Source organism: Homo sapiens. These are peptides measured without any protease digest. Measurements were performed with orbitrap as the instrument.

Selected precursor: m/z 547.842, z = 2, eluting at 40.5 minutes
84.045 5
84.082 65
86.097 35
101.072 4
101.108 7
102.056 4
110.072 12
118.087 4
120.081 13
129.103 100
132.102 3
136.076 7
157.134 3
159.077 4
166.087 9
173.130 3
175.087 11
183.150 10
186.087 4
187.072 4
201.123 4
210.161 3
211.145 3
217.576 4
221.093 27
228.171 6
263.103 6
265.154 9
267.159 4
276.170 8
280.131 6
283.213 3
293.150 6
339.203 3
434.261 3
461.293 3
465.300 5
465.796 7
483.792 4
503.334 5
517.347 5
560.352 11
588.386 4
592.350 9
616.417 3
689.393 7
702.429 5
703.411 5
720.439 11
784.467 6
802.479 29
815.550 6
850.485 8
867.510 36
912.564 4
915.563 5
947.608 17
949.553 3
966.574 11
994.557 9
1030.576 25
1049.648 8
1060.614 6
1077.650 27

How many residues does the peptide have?
It contains 9 residues.

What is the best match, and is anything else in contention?
KVFKKIANF
Reliability: high, 99%
Other possibilities: none found

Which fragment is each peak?
imm K-NH3 (84.082), y7 (867.510), imm L/I (86.097), imm F (120.081), y6 (720.439), y8 (966.574), y1 (166.087), y5 (592.350), y7-NH3 (850.485), a1 (101.108), y2-NH3 (263.103), b2 (228.171), y2 (280.131), b7 (815.550), y6-NH3 (703.411), int(FKKI) (517.347), b8 2+ (465.300), b4 (503.334), y8 2+ (483.792), b8-NH3 (912.564), y7 2+ (434.261), b2-NH3 (211.145), y8-NH3 (949.553), b2-H2O (210.161)

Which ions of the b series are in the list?
b2, b4, b7 and b8.